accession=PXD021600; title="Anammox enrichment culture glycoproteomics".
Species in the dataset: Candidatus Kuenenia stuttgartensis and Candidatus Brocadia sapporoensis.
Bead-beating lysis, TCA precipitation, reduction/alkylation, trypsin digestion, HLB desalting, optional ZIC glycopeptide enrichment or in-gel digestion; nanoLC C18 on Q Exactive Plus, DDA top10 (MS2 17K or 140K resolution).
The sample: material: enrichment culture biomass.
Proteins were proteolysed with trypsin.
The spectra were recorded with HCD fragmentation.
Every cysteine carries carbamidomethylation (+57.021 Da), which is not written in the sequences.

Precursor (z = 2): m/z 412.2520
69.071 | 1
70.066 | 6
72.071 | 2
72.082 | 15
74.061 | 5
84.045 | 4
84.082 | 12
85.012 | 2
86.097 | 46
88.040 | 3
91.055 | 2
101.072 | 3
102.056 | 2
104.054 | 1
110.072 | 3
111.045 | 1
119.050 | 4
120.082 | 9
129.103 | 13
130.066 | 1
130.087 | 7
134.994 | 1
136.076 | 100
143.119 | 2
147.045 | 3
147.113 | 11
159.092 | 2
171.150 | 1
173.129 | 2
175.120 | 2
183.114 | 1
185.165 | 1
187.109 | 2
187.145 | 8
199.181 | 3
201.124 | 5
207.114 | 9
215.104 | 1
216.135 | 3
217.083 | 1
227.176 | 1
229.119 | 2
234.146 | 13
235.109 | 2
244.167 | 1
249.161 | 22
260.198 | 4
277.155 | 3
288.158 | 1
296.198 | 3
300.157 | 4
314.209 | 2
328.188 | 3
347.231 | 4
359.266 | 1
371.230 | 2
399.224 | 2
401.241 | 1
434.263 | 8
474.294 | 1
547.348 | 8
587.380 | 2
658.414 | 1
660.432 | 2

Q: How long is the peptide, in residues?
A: 7 residues long.

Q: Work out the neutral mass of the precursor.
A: 822.489 Da, which is the difference m/z − 1.00728 multiplied by 2.

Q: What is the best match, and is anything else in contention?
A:
- YLISLSK (confidence 0.99)

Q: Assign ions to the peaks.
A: {"84.082": "imm(K-17)", "86.097": "imm(L/I)", "129.103": "y1-18", "130.087": "y1-17", "136.076": "imm(Y)", "147.113": "y1", "173.129": "int IS-28", "183.114": "int IS-18", "199.181": "int LI-28", "201.124": "int IS", "216.135": "y2-18", "227.176": "int LI", "234.146": "y2", "249.161": "a2", "277.155": "b2", "288.158": "int SLS", "296.198": "int LIS-18", "314.209": "int LIS", "347.231": "y3", "401.241": "int ISLS", "434.263": "y4", "547.348": "y5", "660.432": "y6"}

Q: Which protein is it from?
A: Conserved hypothetical cytochrome bc (Fusion) protein (qrc, Q1Q1H2, Kuenenia stuttgartiensis), residues 557 to 563 (not unique: other genes encoding it, 1).

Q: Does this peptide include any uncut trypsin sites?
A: Zero.

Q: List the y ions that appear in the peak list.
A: y1, y2, y3, y4, y5 and y6.